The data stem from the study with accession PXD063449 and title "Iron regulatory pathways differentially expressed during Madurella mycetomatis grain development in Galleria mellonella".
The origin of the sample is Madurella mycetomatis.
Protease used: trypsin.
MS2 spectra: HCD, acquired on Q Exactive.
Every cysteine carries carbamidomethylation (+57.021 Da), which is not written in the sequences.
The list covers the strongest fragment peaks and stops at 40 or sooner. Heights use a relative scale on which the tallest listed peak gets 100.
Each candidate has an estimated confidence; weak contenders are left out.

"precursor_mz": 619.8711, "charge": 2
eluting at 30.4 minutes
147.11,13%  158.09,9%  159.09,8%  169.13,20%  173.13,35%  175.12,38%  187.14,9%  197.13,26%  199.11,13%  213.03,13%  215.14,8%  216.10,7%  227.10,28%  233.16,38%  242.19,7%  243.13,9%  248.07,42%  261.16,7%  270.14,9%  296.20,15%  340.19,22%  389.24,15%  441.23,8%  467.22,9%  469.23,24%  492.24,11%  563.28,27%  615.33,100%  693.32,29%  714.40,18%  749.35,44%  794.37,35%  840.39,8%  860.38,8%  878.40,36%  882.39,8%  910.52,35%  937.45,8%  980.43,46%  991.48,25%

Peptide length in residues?
The peptide is 11 residues long.

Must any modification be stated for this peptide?
The answer is no.

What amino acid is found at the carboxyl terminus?
Lysine, symbol K.

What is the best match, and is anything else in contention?
SLKPVVPELEK
Probability correct: 98%

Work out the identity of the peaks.
y1: 147.11
a2: 173.13
internal-PVV: 296.20
internal-PEL: 340.19
y3: 389.24
internal-PELE: 469.23
y5: 615.33
y6: 714.40
y8: 910.52

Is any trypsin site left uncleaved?
It has none.